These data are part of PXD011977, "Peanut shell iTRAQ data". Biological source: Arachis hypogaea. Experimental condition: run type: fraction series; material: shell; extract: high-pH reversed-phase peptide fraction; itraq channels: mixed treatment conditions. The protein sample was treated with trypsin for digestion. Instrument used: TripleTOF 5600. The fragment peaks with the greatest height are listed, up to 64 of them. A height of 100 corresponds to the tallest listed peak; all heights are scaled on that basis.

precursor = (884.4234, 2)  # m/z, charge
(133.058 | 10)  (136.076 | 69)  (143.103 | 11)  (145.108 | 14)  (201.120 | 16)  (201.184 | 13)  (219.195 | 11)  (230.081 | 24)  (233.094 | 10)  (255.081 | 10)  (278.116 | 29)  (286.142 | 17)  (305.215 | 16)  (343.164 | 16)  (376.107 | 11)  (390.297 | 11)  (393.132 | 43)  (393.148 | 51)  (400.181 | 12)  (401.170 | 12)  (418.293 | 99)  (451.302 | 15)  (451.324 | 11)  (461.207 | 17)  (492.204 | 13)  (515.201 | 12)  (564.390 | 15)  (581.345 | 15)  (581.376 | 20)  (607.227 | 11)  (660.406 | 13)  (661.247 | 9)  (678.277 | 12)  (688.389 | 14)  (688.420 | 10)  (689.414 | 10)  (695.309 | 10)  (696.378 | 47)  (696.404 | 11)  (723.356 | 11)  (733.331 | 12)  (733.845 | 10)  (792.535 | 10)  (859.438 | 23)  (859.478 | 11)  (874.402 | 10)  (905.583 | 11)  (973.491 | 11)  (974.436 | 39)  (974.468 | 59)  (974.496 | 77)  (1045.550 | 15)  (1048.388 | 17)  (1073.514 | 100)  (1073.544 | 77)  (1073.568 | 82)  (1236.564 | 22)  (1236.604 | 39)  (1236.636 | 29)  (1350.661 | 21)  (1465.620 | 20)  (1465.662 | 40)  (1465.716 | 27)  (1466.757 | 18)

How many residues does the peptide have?
Peptide length = 12 residues.

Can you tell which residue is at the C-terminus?
Asparagine [N].

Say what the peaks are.
133.058 -> y1+, 695.309 -> y6+, 418.293 -> b1+, 581.345 -> b2+, 696.378 -> b3+, 859.438 -> b4+, 974.468 -> b5+, 1073.544 -> b6+, 1236.604 -> b7+, 1350.661 -> b8+, 1465.662 -> b9+, 286.142 -> y3-NH3+, 400.181 -> y4-H2O+, 401.170 -> y4-NH3+, 515.201 -> y5-NH3+, 678.277 -> y6-NH3+, 390.297 -> a1+, 492.204 -> internal DVYN, 136.076 -> immonium Y

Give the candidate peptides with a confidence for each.
[iTRAQ8plex]-IYDYDVYNDLGN [high, 99%]

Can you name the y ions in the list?
y1 and y6.